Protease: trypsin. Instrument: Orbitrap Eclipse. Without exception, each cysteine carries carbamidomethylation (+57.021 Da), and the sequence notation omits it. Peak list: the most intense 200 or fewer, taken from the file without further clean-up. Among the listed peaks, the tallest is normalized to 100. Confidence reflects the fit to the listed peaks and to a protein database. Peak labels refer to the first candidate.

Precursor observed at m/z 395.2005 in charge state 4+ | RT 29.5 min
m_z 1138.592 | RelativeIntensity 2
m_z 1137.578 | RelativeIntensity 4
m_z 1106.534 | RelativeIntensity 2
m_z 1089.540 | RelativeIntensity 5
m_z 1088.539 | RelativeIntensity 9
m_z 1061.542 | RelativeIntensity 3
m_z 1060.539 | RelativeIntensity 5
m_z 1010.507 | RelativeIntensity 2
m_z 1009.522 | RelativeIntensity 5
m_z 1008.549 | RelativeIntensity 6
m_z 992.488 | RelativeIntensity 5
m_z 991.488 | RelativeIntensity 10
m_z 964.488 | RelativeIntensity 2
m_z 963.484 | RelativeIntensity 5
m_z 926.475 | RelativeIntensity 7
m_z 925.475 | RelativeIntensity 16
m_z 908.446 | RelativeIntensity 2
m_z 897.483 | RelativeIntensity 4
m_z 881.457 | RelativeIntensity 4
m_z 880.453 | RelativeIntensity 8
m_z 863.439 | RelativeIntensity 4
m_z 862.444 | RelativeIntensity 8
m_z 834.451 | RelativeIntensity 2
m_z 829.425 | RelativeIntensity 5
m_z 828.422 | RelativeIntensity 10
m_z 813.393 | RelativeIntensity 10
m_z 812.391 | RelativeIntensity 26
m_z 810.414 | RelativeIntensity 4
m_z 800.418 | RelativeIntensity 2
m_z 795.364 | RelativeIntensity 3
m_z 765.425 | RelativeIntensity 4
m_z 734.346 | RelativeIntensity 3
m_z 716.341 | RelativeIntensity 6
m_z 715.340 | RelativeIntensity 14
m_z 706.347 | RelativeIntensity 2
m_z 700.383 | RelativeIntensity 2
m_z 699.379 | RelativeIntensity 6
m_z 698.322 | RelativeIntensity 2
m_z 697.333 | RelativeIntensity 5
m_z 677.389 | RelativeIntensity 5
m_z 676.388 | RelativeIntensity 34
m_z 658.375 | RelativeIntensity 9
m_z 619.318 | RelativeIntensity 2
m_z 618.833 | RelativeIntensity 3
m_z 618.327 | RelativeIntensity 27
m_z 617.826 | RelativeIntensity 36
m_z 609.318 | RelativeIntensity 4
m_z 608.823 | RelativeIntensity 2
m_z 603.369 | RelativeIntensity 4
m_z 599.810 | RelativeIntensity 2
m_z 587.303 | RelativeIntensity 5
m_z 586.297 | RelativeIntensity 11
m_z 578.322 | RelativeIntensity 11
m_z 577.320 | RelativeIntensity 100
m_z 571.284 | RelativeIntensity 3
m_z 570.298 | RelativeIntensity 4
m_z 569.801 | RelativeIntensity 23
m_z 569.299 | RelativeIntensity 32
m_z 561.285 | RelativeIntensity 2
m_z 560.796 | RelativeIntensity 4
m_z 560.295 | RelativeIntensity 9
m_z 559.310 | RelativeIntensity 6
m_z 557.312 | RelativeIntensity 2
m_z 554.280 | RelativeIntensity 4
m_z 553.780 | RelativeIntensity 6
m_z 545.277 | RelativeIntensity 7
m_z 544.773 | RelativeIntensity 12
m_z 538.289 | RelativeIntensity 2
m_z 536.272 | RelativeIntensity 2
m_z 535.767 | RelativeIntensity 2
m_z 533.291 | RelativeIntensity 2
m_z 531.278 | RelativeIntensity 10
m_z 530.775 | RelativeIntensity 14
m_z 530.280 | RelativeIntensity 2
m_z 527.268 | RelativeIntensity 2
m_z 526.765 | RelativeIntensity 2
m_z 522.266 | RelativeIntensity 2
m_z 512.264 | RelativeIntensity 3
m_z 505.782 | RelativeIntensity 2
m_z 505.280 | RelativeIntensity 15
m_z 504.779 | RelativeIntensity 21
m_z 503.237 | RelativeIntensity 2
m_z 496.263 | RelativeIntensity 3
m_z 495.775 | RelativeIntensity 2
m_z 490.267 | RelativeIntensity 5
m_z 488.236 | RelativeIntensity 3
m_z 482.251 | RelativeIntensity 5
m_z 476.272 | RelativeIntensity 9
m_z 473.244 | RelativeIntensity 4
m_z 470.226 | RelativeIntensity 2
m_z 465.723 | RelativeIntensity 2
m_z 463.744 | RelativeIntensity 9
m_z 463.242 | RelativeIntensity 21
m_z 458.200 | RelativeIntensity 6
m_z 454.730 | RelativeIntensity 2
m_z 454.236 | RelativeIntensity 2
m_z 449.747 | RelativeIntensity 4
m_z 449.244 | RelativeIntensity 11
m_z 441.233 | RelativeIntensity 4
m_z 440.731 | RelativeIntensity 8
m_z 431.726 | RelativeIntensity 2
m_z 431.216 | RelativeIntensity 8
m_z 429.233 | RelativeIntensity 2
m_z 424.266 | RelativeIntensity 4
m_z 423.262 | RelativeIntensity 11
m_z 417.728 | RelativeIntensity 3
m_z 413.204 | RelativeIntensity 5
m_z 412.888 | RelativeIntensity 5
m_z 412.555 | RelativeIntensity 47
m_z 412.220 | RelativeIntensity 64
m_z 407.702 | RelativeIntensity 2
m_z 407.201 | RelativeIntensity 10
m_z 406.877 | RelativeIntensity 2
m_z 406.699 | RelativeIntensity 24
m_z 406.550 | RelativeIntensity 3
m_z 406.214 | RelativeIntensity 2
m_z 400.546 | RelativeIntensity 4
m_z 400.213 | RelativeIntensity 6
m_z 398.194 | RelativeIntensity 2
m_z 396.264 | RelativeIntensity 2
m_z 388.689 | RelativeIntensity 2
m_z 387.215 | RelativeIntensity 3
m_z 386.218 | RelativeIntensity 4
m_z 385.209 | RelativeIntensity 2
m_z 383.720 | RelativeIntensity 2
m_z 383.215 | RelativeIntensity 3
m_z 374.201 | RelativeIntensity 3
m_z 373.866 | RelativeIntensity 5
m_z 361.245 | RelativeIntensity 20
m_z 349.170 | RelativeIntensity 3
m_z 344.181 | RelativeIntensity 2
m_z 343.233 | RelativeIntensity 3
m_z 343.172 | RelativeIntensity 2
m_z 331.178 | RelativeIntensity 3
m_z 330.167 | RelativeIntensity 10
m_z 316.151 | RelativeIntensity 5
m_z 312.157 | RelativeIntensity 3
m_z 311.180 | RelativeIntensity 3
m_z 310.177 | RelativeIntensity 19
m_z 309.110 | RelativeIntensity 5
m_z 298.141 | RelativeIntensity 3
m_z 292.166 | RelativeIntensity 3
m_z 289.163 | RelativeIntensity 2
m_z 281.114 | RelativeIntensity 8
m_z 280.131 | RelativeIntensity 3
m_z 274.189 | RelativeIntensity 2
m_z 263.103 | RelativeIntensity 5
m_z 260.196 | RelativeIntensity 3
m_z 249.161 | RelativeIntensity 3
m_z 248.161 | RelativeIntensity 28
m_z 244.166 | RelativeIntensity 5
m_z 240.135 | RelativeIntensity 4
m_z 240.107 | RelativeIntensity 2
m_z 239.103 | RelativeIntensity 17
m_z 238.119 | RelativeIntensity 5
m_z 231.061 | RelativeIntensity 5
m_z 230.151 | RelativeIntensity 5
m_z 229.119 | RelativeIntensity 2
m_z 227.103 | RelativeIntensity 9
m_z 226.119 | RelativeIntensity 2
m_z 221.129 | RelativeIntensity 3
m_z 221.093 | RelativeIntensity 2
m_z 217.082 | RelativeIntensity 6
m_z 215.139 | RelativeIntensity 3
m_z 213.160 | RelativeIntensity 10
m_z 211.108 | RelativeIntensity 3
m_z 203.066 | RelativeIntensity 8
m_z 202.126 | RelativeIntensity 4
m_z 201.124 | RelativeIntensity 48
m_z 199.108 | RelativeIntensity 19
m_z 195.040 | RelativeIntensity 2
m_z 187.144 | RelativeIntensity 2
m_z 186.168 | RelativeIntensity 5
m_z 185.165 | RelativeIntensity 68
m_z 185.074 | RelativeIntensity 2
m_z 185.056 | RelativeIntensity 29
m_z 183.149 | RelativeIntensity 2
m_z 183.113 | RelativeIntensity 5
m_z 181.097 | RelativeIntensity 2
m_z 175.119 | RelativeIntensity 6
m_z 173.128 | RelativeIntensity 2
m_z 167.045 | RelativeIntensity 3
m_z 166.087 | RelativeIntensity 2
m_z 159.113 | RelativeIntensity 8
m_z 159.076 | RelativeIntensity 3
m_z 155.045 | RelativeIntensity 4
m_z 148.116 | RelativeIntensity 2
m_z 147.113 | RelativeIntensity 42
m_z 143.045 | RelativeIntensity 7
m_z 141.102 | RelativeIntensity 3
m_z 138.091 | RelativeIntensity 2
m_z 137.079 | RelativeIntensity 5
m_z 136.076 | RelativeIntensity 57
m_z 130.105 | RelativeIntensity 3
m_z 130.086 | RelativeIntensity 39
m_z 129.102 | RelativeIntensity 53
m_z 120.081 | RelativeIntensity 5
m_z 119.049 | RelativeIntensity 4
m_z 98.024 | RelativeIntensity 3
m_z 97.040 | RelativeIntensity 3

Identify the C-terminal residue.
The residue is lysine (K).

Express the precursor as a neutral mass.
The calculation (m/z − 1.00728) × 4 returns 1576.773 Da.

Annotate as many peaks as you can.
y1	147.113
y2	310.177
y3	423.262
y4	538.289
y6	765.425
y6²⁺	383.215
y7	880.453
y7²⁺	440.731
y8	1008.549
y8²⁺	504.779
y9²⁺	569.299
y10²⁺	617.826
y10³⁺	412.220
b2	231.061
y1-H2O	129.102
y1-NH3	130.086
y2-H2O	292.166
y7-H2O	862.444
y7-H2O²⁺	431.726
y8-H2O²⁺	495.775
y8-NH3²⁺	496.263
y9-H2O²⁺	560.295
y10-H2O²⁺	608.823
a2	203.066
a3	316.151
int. DRA	343.172
int. DRAD	458.200
int. PEKD	470.226
Y immonium	136.076
y1-H2O isotope	130.105
Y immonium isotope	137.079
y1 isotope	148.116
y2 isotope	311.180
y6²⁺ isotope	383.720
y10³⁺ isotope	412.555
y10³⁺ 2nd isotope	412.888
y3 isotope	424.266
y7²⁺ isotope	441.233
y8²⁺ isotope	505.280
y8²⁺ 2nd isotope	505.782
y9-H2O²⁺ isotope	560.796
y9²⁺ isotope	569.801
y9²⁺ 2nd isotope	570.298
y10²⁺ isotope	618.327
y10²⁺ 2nd isotope	618.833
y7-H2O isotope	863.439
y7 isotope	881.457

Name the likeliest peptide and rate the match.
DDLPEKDRADLYK - 0.99

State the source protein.
Protein TIC110, chloroplastic (TIC110, O24303, Pisum sativum), residues 693 to 705; it is shared, with other genes numbering 1.

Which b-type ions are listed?
b2.

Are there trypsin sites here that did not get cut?
2: after K6 and R8.